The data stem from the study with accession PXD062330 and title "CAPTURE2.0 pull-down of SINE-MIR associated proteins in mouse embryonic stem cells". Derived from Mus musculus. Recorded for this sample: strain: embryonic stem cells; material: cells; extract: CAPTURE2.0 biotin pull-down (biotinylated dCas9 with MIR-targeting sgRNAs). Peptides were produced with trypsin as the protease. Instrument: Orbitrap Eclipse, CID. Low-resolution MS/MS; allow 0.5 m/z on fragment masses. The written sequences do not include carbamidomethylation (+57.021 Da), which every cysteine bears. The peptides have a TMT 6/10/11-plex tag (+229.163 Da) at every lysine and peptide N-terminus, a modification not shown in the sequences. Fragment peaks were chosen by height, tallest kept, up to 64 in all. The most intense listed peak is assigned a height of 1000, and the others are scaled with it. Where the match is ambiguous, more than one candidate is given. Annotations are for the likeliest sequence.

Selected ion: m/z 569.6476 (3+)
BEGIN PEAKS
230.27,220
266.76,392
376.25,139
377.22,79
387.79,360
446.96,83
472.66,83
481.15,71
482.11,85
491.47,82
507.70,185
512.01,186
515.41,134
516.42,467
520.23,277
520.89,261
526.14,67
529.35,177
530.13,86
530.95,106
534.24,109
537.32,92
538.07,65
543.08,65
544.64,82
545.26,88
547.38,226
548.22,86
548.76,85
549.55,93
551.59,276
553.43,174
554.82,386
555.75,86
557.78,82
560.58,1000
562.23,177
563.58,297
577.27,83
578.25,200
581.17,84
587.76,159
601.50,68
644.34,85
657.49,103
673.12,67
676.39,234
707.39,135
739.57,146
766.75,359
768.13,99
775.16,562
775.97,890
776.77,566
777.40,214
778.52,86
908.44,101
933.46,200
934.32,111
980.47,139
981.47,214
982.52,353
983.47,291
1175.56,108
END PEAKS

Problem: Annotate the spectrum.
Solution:
m/z 516.42: y6++
m/z 266.76: y2++
m/z 387.79: y7+++ or y4++
m/z 766.75: b9++
m/z 676.39: b4
m/z 547.38: b3
m/z 933.46: b6
m/z 529.35: b3-H2O
m/z 934.32: b6 iso1
m/z 1175.56: b8
m/z 548.22: b3 iso1
m/z 644.34: y3-NH3
m/z 581.17: y7++

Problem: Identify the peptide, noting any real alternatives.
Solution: STEEQEIEKR
Reliability: highly likely

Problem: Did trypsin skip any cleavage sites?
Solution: Cleavage did not occur after K9; the total is 1.

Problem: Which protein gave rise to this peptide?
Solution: Targeting protein for Xklp2 (Tpx2, A2APB8), residues 211 to 220.

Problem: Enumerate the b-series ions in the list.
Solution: b3, b4, b6, b8 and b9.

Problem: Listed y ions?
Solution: y2, y6 and y7.